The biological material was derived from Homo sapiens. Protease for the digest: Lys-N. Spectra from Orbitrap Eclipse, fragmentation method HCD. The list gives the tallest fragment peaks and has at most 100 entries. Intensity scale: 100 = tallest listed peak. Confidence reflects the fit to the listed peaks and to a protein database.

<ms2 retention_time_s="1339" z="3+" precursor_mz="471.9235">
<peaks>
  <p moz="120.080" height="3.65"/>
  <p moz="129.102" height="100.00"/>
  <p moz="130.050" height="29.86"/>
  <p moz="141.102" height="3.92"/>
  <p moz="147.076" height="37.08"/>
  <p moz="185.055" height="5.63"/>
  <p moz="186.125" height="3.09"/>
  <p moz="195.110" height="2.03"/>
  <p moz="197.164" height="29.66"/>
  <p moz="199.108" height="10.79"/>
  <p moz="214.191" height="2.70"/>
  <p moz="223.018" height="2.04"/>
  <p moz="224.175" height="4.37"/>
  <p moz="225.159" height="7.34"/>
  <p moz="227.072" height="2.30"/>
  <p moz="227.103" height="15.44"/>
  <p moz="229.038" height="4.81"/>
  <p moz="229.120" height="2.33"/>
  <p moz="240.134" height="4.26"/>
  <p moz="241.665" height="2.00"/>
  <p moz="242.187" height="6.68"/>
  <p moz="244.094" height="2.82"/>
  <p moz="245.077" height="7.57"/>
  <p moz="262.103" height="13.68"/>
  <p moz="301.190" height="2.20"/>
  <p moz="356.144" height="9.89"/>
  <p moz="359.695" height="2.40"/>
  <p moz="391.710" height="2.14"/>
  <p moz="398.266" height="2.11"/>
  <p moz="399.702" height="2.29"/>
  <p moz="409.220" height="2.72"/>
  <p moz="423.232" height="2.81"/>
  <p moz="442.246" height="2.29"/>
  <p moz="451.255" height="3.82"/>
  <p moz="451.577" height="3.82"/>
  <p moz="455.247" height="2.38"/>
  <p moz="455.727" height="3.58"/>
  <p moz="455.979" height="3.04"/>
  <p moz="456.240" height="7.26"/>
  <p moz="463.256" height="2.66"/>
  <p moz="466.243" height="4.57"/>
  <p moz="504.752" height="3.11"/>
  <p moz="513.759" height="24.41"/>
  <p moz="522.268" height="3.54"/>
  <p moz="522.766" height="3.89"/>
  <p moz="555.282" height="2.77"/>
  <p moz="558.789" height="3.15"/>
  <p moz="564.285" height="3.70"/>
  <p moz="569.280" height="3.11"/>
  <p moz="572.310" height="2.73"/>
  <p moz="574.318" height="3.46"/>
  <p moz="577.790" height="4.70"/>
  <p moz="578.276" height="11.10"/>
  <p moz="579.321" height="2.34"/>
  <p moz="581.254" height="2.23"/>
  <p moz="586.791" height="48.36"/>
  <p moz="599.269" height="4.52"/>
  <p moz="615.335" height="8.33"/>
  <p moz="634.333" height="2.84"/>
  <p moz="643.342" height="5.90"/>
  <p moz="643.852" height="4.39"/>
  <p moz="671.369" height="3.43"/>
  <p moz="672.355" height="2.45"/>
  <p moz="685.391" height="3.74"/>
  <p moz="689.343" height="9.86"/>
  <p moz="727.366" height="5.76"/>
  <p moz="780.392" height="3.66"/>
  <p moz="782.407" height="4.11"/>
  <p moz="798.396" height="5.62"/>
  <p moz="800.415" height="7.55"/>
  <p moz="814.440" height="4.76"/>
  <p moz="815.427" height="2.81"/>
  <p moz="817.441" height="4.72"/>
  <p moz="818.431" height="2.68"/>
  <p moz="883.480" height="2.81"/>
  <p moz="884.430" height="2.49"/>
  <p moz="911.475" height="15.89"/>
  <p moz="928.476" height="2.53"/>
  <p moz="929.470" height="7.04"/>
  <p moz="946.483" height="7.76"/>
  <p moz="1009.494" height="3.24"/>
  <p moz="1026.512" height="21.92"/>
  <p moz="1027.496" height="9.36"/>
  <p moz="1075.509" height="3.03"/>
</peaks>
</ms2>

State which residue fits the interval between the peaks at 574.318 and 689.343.
Subtraction gives 115.025, which matches the residue mass of aspartate (D) (115.027).

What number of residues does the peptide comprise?
12 residues long.

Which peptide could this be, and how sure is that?
KIPEEKDKALDQ
Posterior probability: 99%

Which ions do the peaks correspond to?
| m/z | ion |
|---|---|
| 130.050 | y1-NH3 |
| 147.076 | y1 |
| 214.191 | a2 |
| 224.175 | b2-H2O |
| 225.159 | b2-NH3 |
| 242.187 | b2 |
| 244.094 | y2-H2O |
| 245.077 | y2-NH3 |
| 262.103 | y2 |
| 356.144 | internal PEE |
| 409.220 | y7²⁺ |
| 451.255 | b4-NH3 |
| 466.243 | parent-NH3³⁺ |
| 574.318 | y5 |
| 577.790 | y10-H2O²⁺ |
| 578.276 | y10-NH3²⁺ |
| 586.791 | y10²⁺ |
| 599.269 | internal PEEKD |
| 634.333 | y11-H2O²⁺ |
| 643.342 | y11²⁺ |
| 689.343 | y6 |
| 800.415 | y7-NH3 |
| 817.441 | y7 |
| 928.476 | y8-H2O |
| 946.483 | y8 |

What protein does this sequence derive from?
Microtubule-associated protein 1A (MAP1A, P78559), residues 1490 to 1501.

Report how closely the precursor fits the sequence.
Calculated m/z 471.9243 implies an error of -1.7 ppm.